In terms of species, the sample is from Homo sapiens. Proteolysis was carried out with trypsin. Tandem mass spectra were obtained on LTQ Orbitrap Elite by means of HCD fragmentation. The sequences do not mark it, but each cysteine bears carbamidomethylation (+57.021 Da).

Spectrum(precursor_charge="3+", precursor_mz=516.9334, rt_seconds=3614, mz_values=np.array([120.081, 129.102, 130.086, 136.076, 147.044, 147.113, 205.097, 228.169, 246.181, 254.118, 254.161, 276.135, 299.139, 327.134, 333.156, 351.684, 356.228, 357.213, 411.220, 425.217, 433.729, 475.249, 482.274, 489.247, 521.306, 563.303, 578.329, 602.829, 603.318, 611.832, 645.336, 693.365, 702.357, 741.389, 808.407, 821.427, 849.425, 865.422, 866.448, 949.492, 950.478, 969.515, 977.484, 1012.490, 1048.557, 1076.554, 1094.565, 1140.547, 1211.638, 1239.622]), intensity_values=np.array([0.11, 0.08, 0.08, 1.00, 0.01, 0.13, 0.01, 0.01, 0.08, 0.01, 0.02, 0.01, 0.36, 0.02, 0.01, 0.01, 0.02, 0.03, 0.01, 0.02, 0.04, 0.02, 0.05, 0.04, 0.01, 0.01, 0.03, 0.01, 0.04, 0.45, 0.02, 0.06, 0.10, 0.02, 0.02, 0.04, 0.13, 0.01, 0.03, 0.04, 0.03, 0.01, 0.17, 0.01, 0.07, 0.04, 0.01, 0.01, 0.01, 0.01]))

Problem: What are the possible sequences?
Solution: YYPRVEYGFQVK
P(correct): 0.99

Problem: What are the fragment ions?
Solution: imm(F) at 120.081 | y1-H2O at 129.102 | y1-NH3 at 130.086 | imm(Y) at 136.076 | y1 at 147.113 | int(GF) at 205.097 | y2-H2O at 228.169 | y2 at 246.181 | int(PR) at 254.161 | int(FQ) at 276.135 | a2 at 299.139 | b2 at 327.134 | int(GFQ) at 333.156 | y3-H2O at 356.228 | y3-NH3 at 357.213 | int(PRVE) at 482.274 | y4 at 521.306 | y9++ at 563.303 | y5 at 578.329 | y10-H2O++ at 602.829 | y10-NH3++ at 603.318 | y10++ at 611.832 | int(PRVEY) at 645.336 | y11++ at 693.365 | int(PRVEYG) at 702.357 | y6 at 741.389 | b6 at 808.407 | y8 at 969.515